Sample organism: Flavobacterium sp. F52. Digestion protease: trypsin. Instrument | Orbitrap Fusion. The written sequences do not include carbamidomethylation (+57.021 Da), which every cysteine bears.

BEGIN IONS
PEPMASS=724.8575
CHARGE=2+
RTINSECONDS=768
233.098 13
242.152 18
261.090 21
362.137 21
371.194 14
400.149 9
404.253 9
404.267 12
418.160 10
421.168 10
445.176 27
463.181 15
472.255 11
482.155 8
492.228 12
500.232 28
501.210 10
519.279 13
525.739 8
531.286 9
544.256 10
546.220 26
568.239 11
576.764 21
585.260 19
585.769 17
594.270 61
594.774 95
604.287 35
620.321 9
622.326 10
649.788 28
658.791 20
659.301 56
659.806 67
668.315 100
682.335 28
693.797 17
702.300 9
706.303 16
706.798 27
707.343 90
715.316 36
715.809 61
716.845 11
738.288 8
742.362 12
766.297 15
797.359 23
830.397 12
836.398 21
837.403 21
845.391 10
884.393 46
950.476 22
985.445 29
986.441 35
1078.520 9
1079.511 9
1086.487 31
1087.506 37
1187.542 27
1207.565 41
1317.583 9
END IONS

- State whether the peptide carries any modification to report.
  Negative.

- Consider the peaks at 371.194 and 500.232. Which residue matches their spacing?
  They sit 129.038 apart, and that matches glutamate (E) (residue mass 129.043).

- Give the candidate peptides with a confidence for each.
  IQEELESKEESK
How sure: 99%

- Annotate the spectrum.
  242.152 = b2, 371.194 = b3, 492.228 = y4, 500.232 = b4, 604.287 = y10++, 620.321 = y5, 659.301 = y11-H2O++, 659.806 = y11-NH3++, 668.315 = y11++, 707.343 = y6, 742.362 = b6, 836.398 = y7, 837.403 = y7 iso1, 1078.520 = y9, 1207.565 = y10